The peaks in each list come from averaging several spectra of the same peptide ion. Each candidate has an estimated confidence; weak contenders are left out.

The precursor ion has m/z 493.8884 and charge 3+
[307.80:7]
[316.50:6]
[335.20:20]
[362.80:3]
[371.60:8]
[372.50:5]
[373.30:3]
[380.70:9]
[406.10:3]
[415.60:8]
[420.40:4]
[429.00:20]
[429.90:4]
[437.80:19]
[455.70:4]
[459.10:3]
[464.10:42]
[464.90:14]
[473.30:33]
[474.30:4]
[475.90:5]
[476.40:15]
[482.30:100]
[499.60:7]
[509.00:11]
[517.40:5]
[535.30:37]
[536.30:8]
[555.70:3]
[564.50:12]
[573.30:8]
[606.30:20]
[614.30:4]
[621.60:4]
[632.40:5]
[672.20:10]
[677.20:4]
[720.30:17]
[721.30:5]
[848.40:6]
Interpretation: HTAHGQQNAAEC[Carbamidomethyl]R 0.99
Share of listed intensity explained: 57% | Bonds covered: 8 of 12 | From protein: Putative nucleosome assembly protein C364.06 (SPCC364.06, O59797) | Residues: 379-391 | Order not shown by the fragments: T2-H4, G5-Q6, C12-R13
Peak assignments: 464.10 y3, 535.30 y4, 473.30 b9++, 335.20 y2, 429.00 b8-H2O++, 606.30 y5, 437.80 b8++, 720.30 y6, 564.50 b11-H2O++, 509.00 b10++, 672.20 y12++, 380.70 b7++, 573.30 b11++, 536.30 y4 isotope, 848.40 y7, 632.40 b6, 721.30 y6 isotope, 517.40 y9++, 614.30 b6-H2O

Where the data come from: The sample comes from Schizosaccharomyces pombe. Fragmentation | CID. Expect fragment mass errors of up to 0.5 m/z.